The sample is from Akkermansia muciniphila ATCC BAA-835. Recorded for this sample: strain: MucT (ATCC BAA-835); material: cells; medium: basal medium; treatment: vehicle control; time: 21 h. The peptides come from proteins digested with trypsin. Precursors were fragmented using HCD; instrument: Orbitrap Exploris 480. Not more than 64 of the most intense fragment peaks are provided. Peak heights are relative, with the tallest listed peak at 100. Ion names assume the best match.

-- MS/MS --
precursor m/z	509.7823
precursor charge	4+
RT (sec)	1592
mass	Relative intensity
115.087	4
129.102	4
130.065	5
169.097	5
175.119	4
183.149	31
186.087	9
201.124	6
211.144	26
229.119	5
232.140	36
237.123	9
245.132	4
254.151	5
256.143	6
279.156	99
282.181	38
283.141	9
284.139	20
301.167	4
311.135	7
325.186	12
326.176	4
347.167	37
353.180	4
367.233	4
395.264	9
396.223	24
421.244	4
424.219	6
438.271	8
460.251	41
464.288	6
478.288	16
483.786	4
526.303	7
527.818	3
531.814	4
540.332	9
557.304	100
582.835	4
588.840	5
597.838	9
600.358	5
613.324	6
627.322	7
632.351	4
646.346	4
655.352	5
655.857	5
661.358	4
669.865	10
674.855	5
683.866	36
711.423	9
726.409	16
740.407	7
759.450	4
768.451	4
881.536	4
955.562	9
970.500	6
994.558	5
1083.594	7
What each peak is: 175.119: y(1) +R, 232.140: y(2) +G, 347.167: y(3) +D, 460.251: y(4) +I, 557.304: y(5) +P, 279.156: y(5)^2, 186.087: b(2) +GQ, 711.423: b(7), 994.558: b(9) +PW, 597.838: b(11)^2 +IS, 655.352: b(12)^2 +D, 683.866: b(13)^2 +G, 740.407: b(14)^2 +I, 353.180: b(4)-NH3, 588.840: b(11)-H2O^2, 646.346: b(12)-H2O^2, 674.855: b(13)-H2O^2, 183.149: int. IP-CO, 201.124: int. IS, 211.144: int. IP, 229.119: int. ID, 256.143: int. PW-CO, 284.139: int. PW, 655.857: b(12)^2 M+1
Best hit: GQALRGKPWISDGIPIDGR, probability 99%
Modifications: none
Elemental formula: C90H146N28O26
Calculated monoisotopic mass: 2035.0963 Da
Precursor error: +1.9 ppm
Backbone bonds with an ion: 11 of 18
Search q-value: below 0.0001
Species: Akkermansia muciniphila
Order taken from the database: G1-Q2, A3-K7, P8-W9, I10-S11